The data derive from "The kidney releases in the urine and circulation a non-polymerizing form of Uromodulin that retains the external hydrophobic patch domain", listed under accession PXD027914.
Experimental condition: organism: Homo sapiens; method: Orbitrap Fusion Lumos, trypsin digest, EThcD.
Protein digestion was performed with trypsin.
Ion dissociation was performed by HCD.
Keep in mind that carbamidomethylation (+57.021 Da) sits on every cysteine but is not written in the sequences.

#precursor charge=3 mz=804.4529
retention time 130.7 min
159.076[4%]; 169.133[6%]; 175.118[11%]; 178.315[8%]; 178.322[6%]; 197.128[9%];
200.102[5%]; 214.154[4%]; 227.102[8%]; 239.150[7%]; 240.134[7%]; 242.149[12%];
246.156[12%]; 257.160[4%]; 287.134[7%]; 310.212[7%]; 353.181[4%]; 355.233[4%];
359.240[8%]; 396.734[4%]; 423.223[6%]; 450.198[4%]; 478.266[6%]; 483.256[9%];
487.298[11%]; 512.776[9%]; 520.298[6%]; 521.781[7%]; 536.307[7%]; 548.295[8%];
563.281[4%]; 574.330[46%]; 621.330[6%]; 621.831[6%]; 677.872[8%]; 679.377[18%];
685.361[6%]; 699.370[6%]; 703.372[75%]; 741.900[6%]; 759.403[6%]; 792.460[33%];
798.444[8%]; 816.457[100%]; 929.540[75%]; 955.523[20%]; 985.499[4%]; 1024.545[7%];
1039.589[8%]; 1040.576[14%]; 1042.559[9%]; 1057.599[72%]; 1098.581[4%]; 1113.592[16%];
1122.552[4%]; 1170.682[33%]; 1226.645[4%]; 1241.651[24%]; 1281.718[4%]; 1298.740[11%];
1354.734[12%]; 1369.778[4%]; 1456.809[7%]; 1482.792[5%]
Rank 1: KQPEPVLYSAQLQLLESQLAR
Posterior probability: 0.90
Alternatives: none found
Modifications: none | Share of listed intensity explained: 95% | Cleavages seen: 17 of 20 | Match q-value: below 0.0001 | Order taken from the database: K1-Q2, P3-E4, P5-V6
Peak annotations:
159.076[4%] "int SA"; 169.133[6%] "int PV-CO"; 175.118[11%] "y_1"; 178.315[8%] "unknown"; 178.322[6%] "unknown"; 197.128[9%] "int PV";
200.102[5%] "int AQ"; 214.154[4%] "int QL-CO"; 227.102[8%] "int PE"; 239.150[7%] "b_2-H2O"; 240.134[7%] "b_2-NH3"; 242.149[12%] "int QL";
246.156[12%] "y_2"; 257.160[4%] "b_2"; 287.134[7%] "int SAQ"; 310.212[7%] "int PVL"; 353.181[4%] "unknown"; 355.233[4%] "int LQL";
359.240[8%] "y_3"; 396.734[4%] "b_7^2"; 423.223[6%] "int PEPV"; 450.198[4%] "int YSAQ"; 478.266[6%] "b_8^2"; 483.256[9%] "b_4";
487.298[11%] "y_4"; 512.776[9%] "b_9-H2O^2"; 520.298[6%] "y_9-H2O^2"; 521.781[7%] "b_9^2"; 536.307[7%] "int PEPVL"; 548.295[8%] "b_10-H2O^2";
563.281[4%] "b_5-NH3"; 574.330[46%] "y_5"; 621.330[6%] "b_11^2"; 621.831[6%] "b_11^2 13C"; 677.872[8%] "b_12^2"; 679.377[18%] "b_6";
685.361[6%] "y_6-H2O"; 699.370[6%] "int PEPVLY"; 703.372[75%] "y_6"; 741.900[6%] "b_13^2"; 759.403[6%] "unknown"; 792.460[33%] "b_7";
798.444[8%] "b_14^2"; 816.457[100%] "y_7"; 929.540[75%] "y_8"; 955.523[20%] "b_8"; 985.499[4%] "unknown"; 1024.545[7%] "b_9-H2O";
1039.589[8%] "y_9-H2O"; 1040.576[14%] "y_9-NH3"; 1042.559[9%] "b_9"; 1057.599[72%] "y_9"; 1098.581[4%] "unknown"; 1113.592[16%] "b_10";
1122.552[4%] "unknown"; 1170.682[33%] "y_10"; 1226.645[4%] "unknown"; 1241.651[24%] "b_11"; 1281.718[4%] "y_11-NH3"; 1298.740[11%] "y_11";
1354.734[12%] "b_12"; 1369.778[4%] "y_12"; 1456.809[7%] "y_13"; 1482.792[5%] "b_13"